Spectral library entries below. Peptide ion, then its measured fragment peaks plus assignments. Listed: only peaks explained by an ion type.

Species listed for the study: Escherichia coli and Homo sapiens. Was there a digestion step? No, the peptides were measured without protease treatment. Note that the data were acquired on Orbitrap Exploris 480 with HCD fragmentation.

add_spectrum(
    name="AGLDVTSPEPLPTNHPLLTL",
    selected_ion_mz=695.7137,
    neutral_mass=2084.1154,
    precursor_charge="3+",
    peak_list={110.0714: (29, "imm H"), 132.1021: (38, "y1"), 215.1396: (19, "y2-H2O"), 233.1500: (41, "y2"), 242.1509: (14, "b3"), 286.1412: (11, "int(GLD)"), 324.1565: (12, "int(PEP)"), 324.2282: (13, "int(PLL)"), 357.1758: (40, "b4"), 428.2528: (9, "a5"), 450.2097: (22, "int(PTNH)"), 456.2469: (14, "b5"), 503.2922: (11, "y9²⁺"), 556.3734: (12, "y5"), 557.2870: (10, "b6"), 626.3141: (19, "b7-H2O"), 644.3246: (23, "b7"), 660.3475: (23, "int(PLPTNH)"), 852.4106: (14, "b9-H2O"), 856.4708: (17, "y16-NH3²⁺"), 870.4202: (55, "b9"), 908.5218: (8, "y8"), 987.5640: (16, "y9-H2O"), 1005.5743: (100, "y9"), 1080.5559: (8, "b11"), 1215.7177: (15, "y11")}
)
P(correct): 0.99